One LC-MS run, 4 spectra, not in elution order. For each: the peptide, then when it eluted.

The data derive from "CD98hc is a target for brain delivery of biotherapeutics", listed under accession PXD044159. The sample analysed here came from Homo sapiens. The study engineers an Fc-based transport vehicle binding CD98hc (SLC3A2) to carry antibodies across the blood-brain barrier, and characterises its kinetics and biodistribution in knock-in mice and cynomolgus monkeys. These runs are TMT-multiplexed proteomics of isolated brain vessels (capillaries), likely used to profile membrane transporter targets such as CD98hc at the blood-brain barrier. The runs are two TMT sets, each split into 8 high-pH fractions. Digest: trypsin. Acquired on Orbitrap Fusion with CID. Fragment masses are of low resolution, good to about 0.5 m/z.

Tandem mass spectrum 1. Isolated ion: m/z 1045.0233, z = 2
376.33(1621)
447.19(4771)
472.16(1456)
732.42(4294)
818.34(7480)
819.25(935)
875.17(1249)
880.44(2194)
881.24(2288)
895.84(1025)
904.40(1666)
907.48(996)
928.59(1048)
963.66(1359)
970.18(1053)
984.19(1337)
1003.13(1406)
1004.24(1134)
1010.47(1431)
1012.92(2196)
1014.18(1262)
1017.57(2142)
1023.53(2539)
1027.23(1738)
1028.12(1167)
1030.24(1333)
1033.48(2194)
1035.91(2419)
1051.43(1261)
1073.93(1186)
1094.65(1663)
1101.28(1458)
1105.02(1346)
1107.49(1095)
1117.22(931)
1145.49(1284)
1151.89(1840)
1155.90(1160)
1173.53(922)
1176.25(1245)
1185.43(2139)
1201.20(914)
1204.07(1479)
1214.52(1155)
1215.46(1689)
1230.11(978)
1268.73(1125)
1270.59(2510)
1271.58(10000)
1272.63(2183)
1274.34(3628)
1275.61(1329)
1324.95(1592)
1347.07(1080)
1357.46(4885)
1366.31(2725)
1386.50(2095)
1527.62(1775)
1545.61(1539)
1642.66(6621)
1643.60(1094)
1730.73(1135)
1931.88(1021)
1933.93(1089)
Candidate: (tmt)-ELC(cam)ADGYFGDAVDAK(tmt), 99%
Assignments:
y1: 376.33
y2: 447.19
b2: 472.16
y5: 732.42
b5: 818.34
b5 M+1: 819.25
y7: 904.40
y8-18: 1033.48
parent-18^2+: 1035.91
y8: 1051.43
b8: 1185.43
y9: 1214.52
y10: 1271.58
y10 M+1: 1272.63
b10: 1357.46
y11: 1386.50
b12: 1527.62
b13: 1642.66
b13 M+1: 1643.60
y14: 1730.73
Eluted at 115.7 min

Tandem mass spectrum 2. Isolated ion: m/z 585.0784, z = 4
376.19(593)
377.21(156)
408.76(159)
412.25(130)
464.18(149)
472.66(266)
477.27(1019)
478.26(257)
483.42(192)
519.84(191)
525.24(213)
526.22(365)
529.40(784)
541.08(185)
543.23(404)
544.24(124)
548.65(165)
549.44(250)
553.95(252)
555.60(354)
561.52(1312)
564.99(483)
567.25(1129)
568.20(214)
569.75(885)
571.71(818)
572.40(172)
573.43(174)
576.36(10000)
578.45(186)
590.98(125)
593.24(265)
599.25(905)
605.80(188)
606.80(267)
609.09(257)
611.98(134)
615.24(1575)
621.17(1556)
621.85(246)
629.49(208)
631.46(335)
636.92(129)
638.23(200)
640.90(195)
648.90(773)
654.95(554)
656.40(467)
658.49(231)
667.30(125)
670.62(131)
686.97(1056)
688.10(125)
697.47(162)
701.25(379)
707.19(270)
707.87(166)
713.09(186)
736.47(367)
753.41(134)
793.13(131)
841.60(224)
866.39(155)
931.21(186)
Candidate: AEQTILPLVDEALQHTTTK(tmt), 99%
Assignments:
y1: 376.19
y1 M+1: 377.21
y2: 477.27
y2 M+1: 478.26
b5-18: 525.24
b5-17: 526.22
b5: 543.23
b5 M+1: 544.24
y13^3+: 561.52
y14^3+: 599.25
y9^2+: 629.49
b6: 656.40
y10^2+: 686.97
y13^2+: 841.60
Eluted at 157.5 min

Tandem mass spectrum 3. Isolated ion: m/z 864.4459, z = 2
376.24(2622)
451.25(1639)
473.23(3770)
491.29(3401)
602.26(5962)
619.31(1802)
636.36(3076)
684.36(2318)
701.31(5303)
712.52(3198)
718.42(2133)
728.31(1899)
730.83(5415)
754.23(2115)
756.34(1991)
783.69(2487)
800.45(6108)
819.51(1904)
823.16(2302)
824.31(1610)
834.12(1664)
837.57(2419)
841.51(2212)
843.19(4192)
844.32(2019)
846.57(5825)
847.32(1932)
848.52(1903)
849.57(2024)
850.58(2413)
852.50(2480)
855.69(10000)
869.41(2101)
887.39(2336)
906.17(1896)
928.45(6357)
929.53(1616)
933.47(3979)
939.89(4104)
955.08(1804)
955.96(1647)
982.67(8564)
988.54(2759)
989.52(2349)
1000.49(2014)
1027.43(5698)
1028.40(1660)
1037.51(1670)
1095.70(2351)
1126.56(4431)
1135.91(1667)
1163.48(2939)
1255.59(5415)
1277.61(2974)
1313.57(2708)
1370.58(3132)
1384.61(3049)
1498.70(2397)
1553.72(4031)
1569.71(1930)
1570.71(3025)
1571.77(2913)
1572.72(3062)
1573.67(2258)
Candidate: (tmt)-NEEVVSLYNFER, 99%
Assignments:
y3: 451.25
b2: 473.23
b3: 602.26
y10-18^2+: 619.31
b4-17: 684.36
b4: 701.31
y5: 728.31
b5: 800.45
y6: 841.51
parent-18^2+: 855.69
b6-18: 869.41
b6: 887.39
y7: 928.45
y7 M+1: 929.53
b7: 1000.49
y8: 1027.43
y8 M+1: 1028.40
y9: 1126.56
b8: 1163.48
y10: 1255.59
b9: 1277.61
y11: 1384.61
b11: 1553.72
Eluted at 111.4 min

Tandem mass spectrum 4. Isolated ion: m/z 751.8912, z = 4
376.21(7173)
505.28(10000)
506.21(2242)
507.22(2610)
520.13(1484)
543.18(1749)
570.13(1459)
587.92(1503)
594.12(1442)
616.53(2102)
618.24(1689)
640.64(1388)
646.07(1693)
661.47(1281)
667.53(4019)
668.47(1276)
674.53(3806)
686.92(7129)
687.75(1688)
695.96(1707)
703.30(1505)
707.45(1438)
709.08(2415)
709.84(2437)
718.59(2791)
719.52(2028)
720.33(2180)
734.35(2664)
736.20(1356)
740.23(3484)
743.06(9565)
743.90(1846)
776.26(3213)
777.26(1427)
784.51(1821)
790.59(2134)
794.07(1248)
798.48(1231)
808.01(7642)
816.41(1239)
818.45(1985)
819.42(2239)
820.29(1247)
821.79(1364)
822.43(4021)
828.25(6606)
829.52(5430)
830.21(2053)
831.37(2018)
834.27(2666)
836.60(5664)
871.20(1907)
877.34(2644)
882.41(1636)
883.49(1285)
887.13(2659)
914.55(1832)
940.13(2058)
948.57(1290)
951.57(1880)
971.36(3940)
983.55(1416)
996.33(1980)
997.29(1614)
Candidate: (tmt)-ASWSDPTEETGPVAGILDTETLEK(tmt), 99%
Assignments:
y1: 376.21
y2: 505.28
y2 M+1: 506.21
y3: 618.24
y10^2+: 674.53
b5: 776.26
b5 M+1: 777.26
b13^2+: 794.07
y13^2+: 808.01
b14^2+: 829.52
y14^2+: 836.60
y15^2+: 887.13
b16^2+: 914.55
y16^2+: 951.57
b17^2+: 971.36
Eluted at 170.2 min